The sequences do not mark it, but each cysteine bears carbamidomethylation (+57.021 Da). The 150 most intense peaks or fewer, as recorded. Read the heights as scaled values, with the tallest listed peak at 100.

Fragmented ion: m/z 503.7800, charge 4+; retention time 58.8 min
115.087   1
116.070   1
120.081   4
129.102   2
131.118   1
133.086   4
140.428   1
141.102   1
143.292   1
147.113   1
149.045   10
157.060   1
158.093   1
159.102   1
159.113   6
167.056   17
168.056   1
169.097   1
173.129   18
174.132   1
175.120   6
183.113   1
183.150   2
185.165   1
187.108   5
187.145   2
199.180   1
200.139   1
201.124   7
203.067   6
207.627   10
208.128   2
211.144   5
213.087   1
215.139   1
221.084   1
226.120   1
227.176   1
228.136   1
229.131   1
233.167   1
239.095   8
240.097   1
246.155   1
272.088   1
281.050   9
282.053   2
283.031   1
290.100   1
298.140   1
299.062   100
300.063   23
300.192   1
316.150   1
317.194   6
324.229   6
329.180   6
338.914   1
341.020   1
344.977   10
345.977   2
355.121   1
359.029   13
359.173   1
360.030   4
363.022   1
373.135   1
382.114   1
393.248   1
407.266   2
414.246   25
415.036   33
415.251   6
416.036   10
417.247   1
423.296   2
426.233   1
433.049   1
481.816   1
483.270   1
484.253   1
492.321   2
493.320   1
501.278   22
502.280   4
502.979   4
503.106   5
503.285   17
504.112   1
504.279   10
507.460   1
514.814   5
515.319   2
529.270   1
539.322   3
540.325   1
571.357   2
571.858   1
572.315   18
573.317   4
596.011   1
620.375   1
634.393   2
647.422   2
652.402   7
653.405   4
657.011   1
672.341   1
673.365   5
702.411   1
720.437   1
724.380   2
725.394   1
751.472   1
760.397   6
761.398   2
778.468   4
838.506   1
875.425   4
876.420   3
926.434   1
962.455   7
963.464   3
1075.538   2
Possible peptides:
- SLQPLLVSVLSDSTASPAAR (0.99)
Calculated monoisotopic mass: 2011.0950 Da | Precursor mass error: -2.0 ppm | Source protein: Interferon-related developmental regulator 2 (IFRD2, Q12894) | Species: Homo sapiens | Residues the ladder does not order: S1-L2
Interpreted peaks: 158.093: y1-NH3; 159.102: y3(2+); 173.129: a2; 174.132: a2 iso1; 175.120: y1; 183.113: b2-H2O; 201.124: b2; 207.627: y4(2+); 208.128: y4(2+) iso1; 229.131: y2-NH3; 246.155: y2; 272.088: internal SDS-H2O; 290.100: internal SDS; 298.140: internal LSD-H2O; 300.192: internal LVS; 316.150: internal LSD; 317.194: y3; 324.229: internal PLL; 329.180: b3; 414.246: y4; 415.251: y4 iso1; 423.296: internal PLLV; 426.233: b4; 483.270: y5-H2O; 484.253: y5-NH3; 501.278: y5; 502.280: y5 iso1; 529.270: y11-H2O(2+); 539.322: b5; 540.325: b5 iso1; 572.315: y6; 573.317: y6 iso1; 634.393: b6-H2O; 652.402: b6; 653.405: b6 iso1; 672.341: y14-NH3(2+); 673.365: y7; 751.472: b7; 760.397: y8; 761.398: y8 iso1; 838.506: b8; 875.425: y9; 962.455: y10; 963.464: y10 iso1; 1075.538: y11

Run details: Sample species: Homo sapiens. The spectra were recorded with HCD fragmentation.